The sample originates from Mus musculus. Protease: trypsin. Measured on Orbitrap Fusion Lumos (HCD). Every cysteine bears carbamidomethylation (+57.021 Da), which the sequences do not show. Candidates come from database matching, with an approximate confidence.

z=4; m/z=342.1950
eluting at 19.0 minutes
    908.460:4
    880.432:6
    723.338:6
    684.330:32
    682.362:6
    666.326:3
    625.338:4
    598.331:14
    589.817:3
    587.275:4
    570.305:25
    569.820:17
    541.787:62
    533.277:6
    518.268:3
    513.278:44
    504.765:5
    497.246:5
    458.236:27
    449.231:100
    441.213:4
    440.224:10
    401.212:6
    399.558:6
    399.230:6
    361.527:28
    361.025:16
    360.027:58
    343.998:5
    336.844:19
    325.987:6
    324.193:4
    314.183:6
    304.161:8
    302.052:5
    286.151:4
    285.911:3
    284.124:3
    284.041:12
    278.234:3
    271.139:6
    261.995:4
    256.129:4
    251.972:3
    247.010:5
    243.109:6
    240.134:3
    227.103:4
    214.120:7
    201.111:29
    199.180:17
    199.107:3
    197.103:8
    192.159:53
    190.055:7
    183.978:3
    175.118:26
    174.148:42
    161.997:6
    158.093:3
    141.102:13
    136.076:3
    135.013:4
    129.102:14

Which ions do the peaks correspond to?
- y1+ +R, 175.118
- y2+ +E, 304.161
- y3+ +P, 401.212
- y3++, 201.111
- y4+ +G, 458.236
- y5+ +E, 587.275
- y6+ +P, 684.330
- y8++ +GR, 449.231
- y9++ +K[GG], 570.305
- y1-NH3+, 158.093
- y2-H2O+, 286.151
- y4-H2O+, 440.224
- y4-NH3+, 441.213
- y6-H2O+, 666.326
- y8-NH3+, 880.432
- a2+, 199.180
- internal PEG, 284.124

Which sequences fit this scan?
ILK[GG]GRPEGPER, high, 99%

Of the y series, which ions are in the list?
y1, y2, y3, y4, y5, y6, y8 and y9.

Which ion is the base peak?
Peak at m/z 449.231, assigned y8++: the last 8 residues (GRPEGPER), charge 2+.